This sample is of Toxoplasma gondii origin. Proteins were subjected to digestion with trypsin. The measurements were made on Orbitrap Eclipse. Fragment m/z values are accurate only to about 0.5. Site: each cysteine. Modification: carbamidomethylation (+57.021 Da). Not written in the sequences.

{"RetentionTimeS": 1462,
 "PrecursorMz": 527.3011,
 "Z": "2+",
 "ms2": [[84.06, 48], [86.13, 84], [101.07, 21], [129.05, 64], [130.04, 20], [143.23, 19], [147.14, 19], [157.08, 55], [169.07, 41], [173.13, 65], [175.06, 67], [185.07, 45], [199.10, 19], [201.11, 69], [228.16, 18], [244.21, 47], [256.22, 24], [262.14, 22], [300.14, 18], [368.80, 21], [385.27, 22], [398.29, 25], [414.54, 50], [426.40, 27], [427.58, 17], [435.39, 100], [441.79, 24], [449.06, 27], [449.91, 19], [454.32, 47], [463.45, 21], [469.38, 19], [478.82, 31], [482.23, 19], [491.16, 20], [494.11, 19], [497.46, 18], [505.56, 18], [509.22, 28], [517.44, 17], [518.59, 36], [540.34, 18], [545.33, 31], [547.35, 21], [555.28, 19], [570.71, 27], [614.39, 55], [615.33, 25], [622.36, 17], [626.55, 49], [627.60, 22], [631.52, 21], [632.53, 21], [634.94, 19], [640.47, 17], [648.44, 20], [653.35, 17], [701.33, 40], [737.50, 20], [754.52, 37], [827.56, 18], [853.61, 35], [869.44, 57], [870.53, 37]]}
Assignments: y(1) +K at 147.14, y(2) +P at 244.21, y(4) +PL at 454.32, y(5) +T at 555.28, y(6) +A at 626.55, y(7) +Q at 754.52, y(8) +V at 853.61, b(2) +AE at 201.11, b(3) +V at 300.14, y(1)-18 at 129.05, y(7)-17 at 737.50, b(5)-17 at 482.23, a(2) at 173.13, prec-18^2+ at 518.59, immonium L/I at 86.13, y(6) iso1 at 627.60
Proposed peptides:
1) AEVQATPLPK - 99%
Modified residues: none | Elemental formula: C47H80N12O15 | Precursor mass error: +1.0 ppm | Intensity explained: 32% | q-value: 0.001 | Protein match: Zinc finger PHD-type domain-containing protein (TGME49_271740, S8F4U4) | Location: 737-746 | Organism: Toxoplasma gondii | Measured neutral mass: 1052.588 Da | Residues whose order the peaks leave open: A1-E2, P7-L8